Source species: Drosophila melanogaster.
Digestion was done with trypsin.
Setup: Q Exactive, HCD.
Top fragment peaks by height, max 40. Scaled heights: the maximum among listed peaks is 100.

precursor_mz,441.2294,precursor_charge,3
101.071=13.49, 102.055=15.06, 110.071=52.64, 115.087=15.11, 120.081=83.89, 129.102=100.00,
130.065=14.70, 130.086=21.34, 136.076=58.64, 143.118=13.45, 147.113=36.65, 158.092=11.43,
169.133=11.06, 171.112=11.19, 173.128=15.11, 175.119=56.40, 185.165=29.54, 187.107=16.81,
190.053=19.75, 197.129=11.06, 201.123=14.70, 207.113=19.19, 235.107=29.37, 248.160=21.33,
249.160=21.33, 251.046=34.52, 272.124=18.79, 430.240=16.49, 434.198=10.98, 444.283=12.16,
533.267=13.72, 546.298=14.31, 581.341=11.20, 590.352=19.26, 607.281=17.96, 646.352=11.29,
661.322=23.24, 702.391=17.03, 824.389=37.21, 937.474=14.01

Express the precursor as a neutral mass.
It comes to 1320.666 Da, via (m/z − 1.00728) × 3.

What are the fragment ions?
175.12 y1+ +R; 546.30 y4+ +DQK; 661.32 y5+ +D; 824.39 y6+ +Y; 937.47 y7+ +L; 171.11 b2+ +LG; 158.09 y1-NH3+; 143.12 a2+; 272.12 int GDV; 101.07 Q immonium; 136.08 Y immonium

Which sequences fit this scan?
LGDVLYDDQKR
Probability correct: 0.99

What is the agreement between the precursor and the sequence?
Using the theoretical m/z of 441.2297, one obtains an error of -0.8 ppm.

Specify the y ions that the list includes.
y1, y4, y5, y6 and y7.

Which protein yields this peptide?
RE23651p (CG10265, Q8MZ12), residues 15 to 25; the same sequence is also encoded elsewhere (other genes: 1).